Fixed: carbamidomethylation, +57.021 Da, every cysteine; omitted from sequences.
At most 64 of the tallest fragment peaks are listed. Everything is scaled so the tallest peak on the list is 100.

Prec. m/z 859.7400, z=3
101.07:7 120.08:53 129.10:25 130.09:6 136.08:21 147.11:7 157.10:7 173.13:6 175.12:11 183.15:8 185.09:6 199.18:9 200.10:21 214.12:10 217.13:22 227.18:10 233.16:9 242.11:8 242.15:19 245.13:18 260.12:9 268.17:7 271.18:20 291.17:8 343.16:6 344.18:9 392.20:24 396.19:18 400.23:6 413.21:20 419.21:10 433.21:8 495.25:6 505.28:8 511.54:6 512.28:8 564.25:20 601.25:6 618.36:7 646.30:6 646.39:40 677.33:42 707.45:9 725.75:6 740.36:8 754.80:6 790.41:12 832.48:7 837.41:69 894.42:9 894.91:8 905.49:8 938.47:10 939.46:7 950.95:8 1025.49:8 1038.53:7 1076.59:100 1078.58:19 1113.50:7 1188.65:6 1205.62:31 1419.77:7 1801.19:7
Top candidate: GDPFFILPSFQSESSTPSTGGFSGK (confidence 90%)
Modified residues: none | Chemical formula: C117H169N27O39 | Calculated monoisotopic mass: 2576.2071 Da | Matched intensity: 38% | Backbone bonds with an ion: 10 of 24 | Precursor neutral mass: 2576.198 Da
Peak identities:
101.07 7 immonium Q
120.08 53 immonium F
129.10 25 y1-18
130.09 6 y1-17
136.08 21 ?
147.11 7 y1
157.10 7 ?
173.13 6 ?
175.12 11 ?
183.15 8 ?
185.09 6 ?
199.18 9 ?
200.10 21 ?
214.12 10 ?
217.13 22 ?
227.18 10 ?
233.16 9 ?
242.11 8 a3
242.15 19 ?
245.13 18 ?
260.12 9 ?
268.17 7 ?
271.18 20 ?
291.17 8 y3
343.16 6 internal PSTG
344.18 9 ?
392.20 24 internal PFF
396.19 18 ?
400.23 6 ?
413.21 20 ?
419.21 10 y9^2+
433.21 8 ?
495.25 6 y5
505.28 8 internal PFFI
511.54 6 ?
512.28 8 ?
564.25 20 b5
601.25 6 ?
618.36 7 ?
646.30 6 ?
646.39 40 ?
677.33 42 b6
707.45 9 ?
725.75 6 ?
740.36 8 y8
754.80 6 ?
790.41 12 b7
832.48 7 ?
837.41 69 y9
894.42 9 y18^2+
894.91 8 ?
905.49 8 ?
938.47 10 y10
939.46 7 ?
950.95 8 y19^2+
1025.49 8 y11
1038.53 7 ?
1076.59 100 ?
1078.58 19 ?
1113.50 7 ?
1188.65 6 ?
1205.62 31 ?
1419.77 7 ?
1801.19 7 ?

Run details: Origin (species): Homo sapiens. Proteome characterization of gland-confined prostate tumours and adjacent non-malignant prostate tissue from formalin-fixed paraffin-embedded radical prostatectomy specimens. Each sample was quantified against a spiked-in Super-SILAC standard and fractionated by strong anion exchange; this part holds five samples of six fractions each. Recorded for this sample: material: prostate tissue, formalin-fixed paraffin-embedded; method: Super-SILAC spike-in standard, SAX fractionation, Q Exactive; extract: whole cell protein extract, FASP digest. Digestion: trypsin. Ion dissociation was performed by HCD.